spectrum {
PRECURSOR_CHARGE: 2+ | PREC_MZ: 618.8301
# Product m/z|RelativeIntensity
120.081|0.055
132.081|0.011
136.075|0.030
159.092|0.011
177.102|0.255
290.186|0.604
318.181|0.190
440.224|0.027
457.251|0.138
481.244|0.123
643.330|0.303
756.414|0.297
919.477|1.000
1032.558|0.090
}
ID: (cam)-FLYIWPNAR
Est. probability: 85%
Also possible: none of these - 15%
Chemical formula: C61H85N15O13; Monoisotopic mass: 1235.6451 Da; Cleavages seen: 5 of 8; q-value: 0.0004; Source protein: Methylcrotonoyl-CoA carboxylase beta chain, mitochondrial (MCCC2, Q9HCC0); Organism: Homo sapiens
Fragment matches: 919.477 -> y7, 290.186 -> a2, 643.330 -> y5, 756.414 -> y6, 177.102 -> a1, 318.181 -> b2, 457.251 -> y4, 481.244 -> b3, 1032.558 -> y8, 120.081 -> Imm-F, 136.075 -> Imm-Y, 440.224 -> y4-NH3, 159.092 -> Imm-W

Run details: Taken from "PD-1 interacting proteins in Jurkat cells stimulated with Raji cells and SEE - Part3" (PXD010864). The biological material was derived from Homo sapiens. Experimental condition: strain: Jurkat T cells with Raji B cells; material: cell lysate; extract: Strep-Tactin affinity purification of PD-1 complexes. The peptides result from digestion with trypsin. Measurements were performed with Orbitrap Fusion Lumos as the instrument. Where isotope peaks gave a fragment's charge, it was converted to its singly charged m/z.